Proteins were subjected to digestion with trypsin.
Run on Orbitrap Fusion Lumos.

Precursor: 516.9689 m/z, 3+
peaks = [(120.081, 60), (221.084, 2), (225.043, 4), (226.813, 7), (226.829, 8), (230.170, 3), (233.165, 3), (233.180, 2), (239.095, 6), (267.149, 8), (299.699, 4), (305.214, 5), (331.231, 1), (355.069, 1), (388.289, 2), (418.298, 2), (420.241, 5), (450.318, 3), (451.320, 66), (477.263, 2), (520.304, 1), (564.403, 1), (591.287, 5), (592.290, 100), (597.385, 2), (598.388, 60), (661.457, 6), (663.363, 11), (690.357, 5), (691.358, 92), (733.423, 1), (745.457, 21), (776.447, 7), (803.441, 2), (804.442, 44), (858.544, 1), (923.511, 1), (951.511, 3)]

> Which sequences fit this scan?
[TMTpro]-DGDVLFFK[TMTpro]
Reliability: 99%

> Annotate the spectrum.
* 451.32 = y1
* 598.39 = y2
* 299.70 = y2^2
* 745.46 = y3
* 858.54 = y4
* 420.24 = b1
* 477.26 = b2
* 592.29 = b3
* 691.36 = b4
* 804.44 = b5
* 951.51 = b6
* 663.36 = a4
* 776.45 = a5
* 923.51 = a6
* 120.08 = imm. F
* 305.21 = tag ion

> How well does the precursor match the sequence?
The error is +0.3 ppm, given a calculated m/z of 516.9688.